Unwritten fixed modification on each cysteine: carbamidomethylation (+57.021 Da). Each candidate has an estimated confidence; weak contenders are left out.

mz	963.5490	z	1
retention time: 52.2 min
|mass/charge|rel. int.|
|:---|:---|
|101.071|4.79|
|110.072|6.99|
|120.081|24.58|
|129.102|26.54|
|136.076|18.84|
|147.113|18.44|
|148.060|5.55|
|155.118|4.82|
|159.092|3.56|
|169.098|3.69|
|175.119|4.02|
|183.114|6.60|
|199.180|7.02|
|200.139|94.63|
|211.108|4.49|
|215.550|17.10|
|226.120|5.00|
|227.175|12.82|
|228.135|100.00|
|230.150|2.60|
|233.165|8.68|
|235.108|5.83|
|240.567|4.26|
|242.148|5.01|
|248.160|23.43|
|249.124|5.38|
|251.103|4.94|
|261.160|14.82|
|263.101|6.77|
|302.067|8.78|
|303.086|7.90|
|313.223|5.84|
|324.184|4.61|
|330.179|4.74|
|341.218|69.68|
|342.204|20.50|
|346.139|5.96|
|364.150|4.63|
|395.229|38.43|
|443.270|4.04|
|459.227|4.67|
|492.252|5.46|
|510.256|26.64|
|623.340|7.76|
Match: NILIDFTK, 99%
PTMs: none | Formula: C45H74N10O13 | Monoisotopic mass: 962.5437 Da | Precursor error: -2.0 ppm | Explained intensity: 76% | Bond coverage: 6 of 7 | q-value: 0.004
Peak identities:
| m/z | ion |
|---|---|
| 147.11 | y1+ |
| 248.16 | y2+ |
| 395.23 | y3+ |
| 510.26 | y4+ |
| 623.34 | y5+ |
| 228.14 | b2+ |
| 341.22 | b3+ |
| 129.10 | y1-H2O+ |
| 230.15 | y2-H2O+ |
| 200.14 | a2+ |
| 313.22 | a3+ |
| 199.18 | internal IL-CO |
| 227.18 | internal IL |
| 235.11 | internal DF-CO |
| 249.12 | internal FT |
| 263.10 | internal DF |
| 342.20 | internal LID |
| 346.14 | internal DFT-H2O |
| 364.15 | internal DFT |
| 120.08 | imm(F) |

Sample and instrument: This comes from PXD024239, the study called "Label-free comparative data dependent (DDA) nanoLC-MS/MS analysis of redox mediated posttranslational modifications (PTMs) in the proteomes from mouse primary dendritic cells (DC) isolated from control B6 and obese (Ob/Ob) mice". Organism of origin: Mus musculus. Digestion protease: trypsin. Which instrument? Q Exactive HF.